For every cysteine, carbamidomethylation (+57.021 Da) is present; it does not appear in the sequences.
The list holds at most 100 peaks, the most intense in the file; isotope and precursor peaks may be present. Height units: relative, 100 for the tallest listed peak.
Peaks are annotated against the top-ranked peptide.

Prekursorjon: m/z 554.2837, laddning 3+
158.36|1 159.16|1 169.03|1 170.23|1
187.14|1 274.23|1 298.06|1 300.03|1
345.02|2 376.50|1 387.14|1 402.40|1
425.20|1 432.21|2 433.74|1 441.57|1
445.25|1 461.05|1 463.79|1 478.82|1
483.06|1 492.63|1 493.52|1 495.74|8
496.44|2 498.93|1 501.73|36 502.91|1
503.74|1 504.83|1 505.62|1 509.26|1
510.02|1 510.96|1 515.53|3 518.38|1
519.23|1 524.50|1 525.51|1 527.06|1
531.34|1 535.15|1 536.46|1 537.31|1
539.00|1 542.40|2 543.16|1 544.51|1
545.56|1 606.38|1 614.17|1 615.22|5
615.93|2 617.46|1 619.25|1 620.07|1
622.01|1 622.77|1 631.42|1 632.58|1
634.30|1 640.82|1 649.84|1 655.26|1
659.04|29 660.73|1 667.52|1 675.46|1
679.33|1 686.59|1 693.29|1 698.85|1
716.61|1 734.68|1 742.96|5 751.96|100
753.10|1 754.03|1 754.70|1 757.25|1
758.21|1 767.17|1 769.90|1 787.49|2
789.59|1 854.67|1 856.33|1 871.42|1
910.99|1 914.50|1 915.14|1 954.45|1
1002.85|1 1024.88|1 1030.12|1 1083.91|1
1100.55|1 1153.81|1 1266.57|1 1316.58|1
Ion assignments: [(659.04, "y12++"), (751.96, "y13++ +W"), (742.96, "y13-H2O++"), (495.74, "y13-H2O+++"), (501.73, "y13+++ or y5")]
Assignment: SAWSEAYDHLVAAIK
Estimated confidence: high
Modified residues: none; Species: Oryza sativa

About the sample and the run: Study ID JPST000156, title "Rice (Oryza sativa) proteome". The origin of the sample is Oryza sativa. Experimental condition: material: undifferentiated cultured cells; extract: tryptic digest; fraction: IEF fraction 4. Digested with trypsin. Mass spectrometer used: LTQ Orbitrap. Low-resolution MS/MS; allow 0.5 m/z on fragment masses.